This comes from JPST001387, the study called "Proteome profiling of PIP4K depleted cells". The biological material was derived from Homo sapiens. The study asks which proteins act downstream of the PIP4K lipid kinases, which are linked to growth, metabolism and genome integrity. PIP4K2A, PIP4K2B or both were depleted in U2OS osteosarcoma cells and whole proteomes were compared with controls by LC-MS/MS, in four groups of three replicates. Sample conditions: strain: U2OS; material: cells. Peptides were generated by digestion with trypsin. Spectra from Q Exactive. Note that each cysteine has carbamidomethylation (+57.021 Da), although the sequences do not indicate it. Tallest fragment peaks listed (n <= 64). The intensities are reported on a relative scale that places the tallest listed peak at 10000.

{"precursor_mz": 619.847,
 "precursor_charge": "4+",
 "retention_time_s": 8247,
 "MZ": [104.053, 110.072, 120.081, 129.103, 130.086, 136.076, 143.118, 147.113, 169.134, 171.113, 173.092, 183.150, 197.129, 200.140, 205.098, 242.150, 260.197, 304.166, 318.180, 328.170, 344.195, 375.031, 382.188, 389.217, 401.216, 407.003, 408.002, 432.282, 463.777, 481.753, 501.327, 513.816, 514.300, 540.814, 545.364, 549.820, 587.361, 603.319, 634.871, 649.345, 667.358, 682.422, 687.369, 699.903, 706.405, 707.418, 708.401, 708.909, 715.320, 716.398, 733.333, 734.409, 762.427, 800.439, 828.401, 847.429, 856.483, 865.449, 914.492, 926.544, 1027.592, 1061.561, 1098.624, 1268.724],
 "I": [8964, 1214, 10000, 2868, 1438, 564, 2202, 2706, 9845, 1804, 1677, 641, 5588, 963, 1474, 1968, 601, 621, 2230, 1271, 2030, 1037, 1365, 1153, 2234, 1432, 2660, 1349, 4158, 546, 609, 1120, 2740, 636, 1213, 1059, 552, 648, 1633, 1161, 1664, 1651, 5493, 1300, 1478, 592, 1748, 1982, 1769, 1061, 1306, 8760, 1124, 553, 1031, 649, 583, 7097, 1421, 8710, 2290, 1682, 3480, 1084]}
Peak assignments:
147.113 → y(1)
260.197 → y(2)
432.282 → y(4)
545.364 → y(5)
682.422 → y(6)
926.544 → y(8)
463.777 → y(8)(2+)
1027.592 → y(9)
514.300 → y(9)(2+)
1098.624 → y(10)
549.820 → y(10)(2+)
1268.724 → y(12)
634.871 → y(12)(2+)
708.401 → y(13)(2+)
734.409 → b(6)
865.449 → b(7)
481.753 → b(8)(2+)
1061.561 → b(9)
129.103 → y(1)-H2O
130.086 → y(1)-NH3
540.814 → y(10)-H2O(2+)
603.319 → b(5)-H2O
716.398 → b(6)-H2O
847.429 → b(7)-H2O
143.118 → int(GI-CO)
169.134 → int(PV-CO)
171.113 → int(GI)
173.092 → int(AT)
197.129 → int(PV)
205.098 → int(FG)
242.150 → int(GIA)
304.166 → int(VFG)
318.180 → int(FGI)
328.170 → int(MPV)
344.195 → int(PVF)
382.188 → int(PFH)
389.217 → int(FGIA)
401.216 → int(PVFG)
667.358 → int(PFHIAT)
104.053 → immonium M
110.072 → immonium H
120.081 → immonium F
136.076 → immonium Y
708.909 → y(13)(2+) M+1
Suggested sequence: KYETVIMPVFGIATPFHIATIK [almost certain]
Modifications: none
Formula: C119H186N26O29S
Share of listed intensity explained: 82%
Cleavages seen: 13 of 21
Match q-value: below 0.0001
Protein match: FACT complex subunit SPT16 (SUPT16H, Q9Y5B9)
Location: 534-555
Organism: Homo sapiens
Precursor neutral mass: 2475.359 Da
Residues whose order the peaks leave open: K1-I6, G11-I12, P15-F16, A19-T20